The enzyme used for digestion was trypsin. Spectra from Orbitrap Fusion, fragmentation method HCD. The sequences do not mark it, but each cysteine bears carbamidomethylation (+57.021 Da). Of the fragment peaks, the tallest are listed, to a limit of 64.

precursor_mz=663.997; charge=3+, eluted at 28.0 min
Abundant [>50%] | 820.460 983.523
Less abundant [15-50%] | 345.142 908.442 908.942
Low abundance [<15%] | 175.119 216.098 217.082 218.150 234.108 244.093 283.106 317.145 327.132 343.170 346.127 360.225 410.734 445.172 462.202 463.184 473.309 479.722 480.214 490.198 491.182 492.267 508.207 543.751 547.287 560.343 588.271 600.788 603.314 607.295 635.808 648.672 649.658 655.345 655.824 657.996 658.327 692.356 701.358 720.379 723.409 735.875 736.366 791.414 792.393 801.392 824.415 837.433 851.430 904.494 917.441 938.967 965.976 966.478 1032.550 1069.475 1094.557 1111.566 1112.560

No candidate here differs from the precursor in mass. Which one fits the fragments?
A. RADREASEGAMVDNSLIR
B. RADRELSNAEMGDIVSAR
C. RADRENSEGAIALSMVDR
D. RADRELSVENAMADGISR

It is C, RADRENSEGAIALSMVDR. For the b and y ions, the match counts are 5 for A, 5 for B, 16 for C and 6 for D.

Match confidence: firm, 99%
Annotation: 908.942 = y17-NH3^2 | 345.142 = int. SEGA | 908.442 = b17^2 | 658.327 = p-NH3^3 | 175.119 = y1 | 791.414 = y7 | 657.996 = p-H2O^3 | 824.415 = y15^2 | 1069.475 = b10-NH3 | 1032.550 = y10 | 720.379 = y6 | 607.295 = y5 | 479.722 = b8^2 | 735.875 = b14^2 | 801.392 = b15^2 | 635.808 = b12^2 | 904.494 = y8 | 692.356 = b13^2 | 917.441 = y17^2 | 343.170 = b3 | 543.751 = b10^2 | 792.393 = b15-H2O^2
Probably co-isolated: TNQYPYSIAAAK (2+, m/z 663.84): 216.098 = b2 | 218.150 = y2 | 360.225 = y4 | 473.309 = y5 | 560.343 = y6 | 723.409 = y7 | 820.460 = y8 | 983.523 = y9